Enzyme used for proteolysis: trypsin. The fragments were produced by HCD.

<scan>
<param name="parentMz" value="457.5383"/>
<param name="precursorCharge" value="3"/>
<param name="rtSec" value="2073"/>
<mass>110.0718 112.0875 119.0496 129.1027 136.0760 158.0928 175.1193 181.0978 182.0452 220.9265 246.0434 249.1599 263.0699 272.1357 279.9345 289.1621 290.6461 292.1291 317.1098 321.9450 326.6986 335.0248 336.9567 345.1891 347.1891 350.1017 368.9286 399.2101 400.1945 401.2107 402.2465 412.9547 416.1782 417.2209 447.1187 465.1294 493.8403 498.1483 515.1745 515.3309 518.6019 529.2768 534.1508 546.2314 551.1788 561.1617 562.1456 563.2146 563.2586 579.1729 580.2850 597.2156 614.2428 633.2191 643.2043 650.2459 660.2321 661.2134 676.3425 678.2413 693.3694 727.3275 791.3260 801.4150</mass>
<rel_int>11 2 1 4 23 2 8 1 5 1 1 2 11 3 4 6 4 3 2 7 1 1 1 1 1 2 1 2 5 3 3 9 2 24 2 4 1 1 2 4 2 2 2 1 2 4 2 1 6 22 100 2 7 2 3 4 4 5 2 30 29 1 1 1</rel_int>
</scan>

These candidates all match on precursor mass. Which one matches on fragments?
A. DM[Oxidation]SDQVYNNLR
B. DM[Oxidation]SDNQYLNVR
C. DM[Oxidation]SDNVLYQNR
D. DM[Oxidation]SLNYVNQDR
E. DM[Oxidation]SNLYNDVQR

The peptide is DM[Oxidation]SDNVLYQNR (C). b and y ions that find a matching peak: 5 for A, 5 for B, 13 for C, 3 for D and 4 for E.

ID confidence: near certain, 99%
Ion assignments: 175.1193: y1, 289.1621: y2, 417.2209: y3, 580.2850: y4, 290.6461: y4++, 693.3694: y5, 347.1891: y5++, 263.0699: b2, 350.1017: b3, 465.1294: b4, 579.1729: b5, 678.2413: b6, 791.3260: b7, 158.0928: y1-NH3, 272.1357: y2-NH3, 399.2101: y3-H2O, 400.1945: y3-NH3, 563.2586: y4-NH3, 676.3425: y5-NH3, 447.1187: b4-H2O, 515.1745: b5-CH4SO, 561.1617: b5-H2O, 562.1456: b5-NH3, 614.2428: b6-CH4SO, 660.2321: b6-H2O, 661.2134: b6-NH3, 727.3275: b7-CH4SO, 551.1788: a5, 650.2459: a6, 292.1291: internal YQ, 317.1098: internal SDN, 416.1782: internal SDNV, 112.0875: immonium R-NH3, 136.0760: immonium Y